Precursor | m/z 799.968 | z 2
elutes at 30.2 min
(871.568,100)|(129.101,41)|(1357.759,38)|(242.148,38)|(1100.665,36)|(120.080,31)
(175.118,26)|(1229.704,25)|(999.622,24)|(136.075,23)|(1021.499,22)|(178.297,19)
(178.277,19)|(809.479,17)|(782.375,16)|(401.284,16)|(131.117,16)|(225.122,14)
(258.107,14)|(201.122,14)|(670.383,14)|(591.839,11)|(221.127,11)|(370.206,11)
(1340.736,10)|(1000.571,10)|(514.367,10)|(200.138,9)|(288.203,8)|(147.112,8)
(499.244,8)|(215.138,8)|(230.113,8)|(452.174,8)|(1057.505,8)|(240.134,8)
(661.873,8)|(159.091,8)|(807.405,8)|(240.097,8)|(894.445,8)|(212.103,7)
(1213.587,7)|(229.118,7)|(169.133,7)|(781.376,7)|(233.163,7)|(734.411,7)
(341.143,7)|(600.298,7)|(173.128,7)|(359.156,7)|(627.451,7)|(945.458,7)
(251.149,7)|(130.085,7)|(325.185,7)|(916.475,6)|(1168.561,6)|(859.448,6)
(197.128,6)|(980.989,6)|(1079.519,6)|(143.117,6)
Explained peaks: 120.080 (imm F), 175.118 (y1), 212.103 (TQ-H2O internal), 225.122 (b2-NH3), 230.113 (TQ internal), 240.097 (QE-H2O internal), 242.148 (b2), 258.107 (QE internal), 288.203 (y2), 341.143 (QET-H2O internal), 359.156 (QET internal), 370.206 (b3), 401.284 (y3), 499.244 (b4), 514.367 (y4), 600.298 (b5), 627.451 (y5), 670.383 (y11-H2O++), 734.411 (y12-H2O++), 807.405 (b7-H2O), 871.568 (y7), 999.622 (y8), 1100.665 (y9), 1229.704 (y10), 1340.736 (y11-NH3), 1357.759 (y11)
ID: LQQETQPFLLLLR
ID confidence: firm
Modified residues: none; Chemical formula: C74H123N19O20; Matched intensity: 55%; Backbone bonds with an ion: 10 of 12; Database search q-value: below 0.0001; Organism: Mus musculus; Observed mass: 1597.921 Da; Order not shown by the fragments: L1-Q2, P7-F8

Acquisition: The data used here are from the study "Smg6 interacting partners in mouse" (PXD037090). Biological source: Mus musculus. Cleavage enzyme: trypsin. The fragmentation method was HCD, and the measurements were made on LTQ Orbitrap Elite.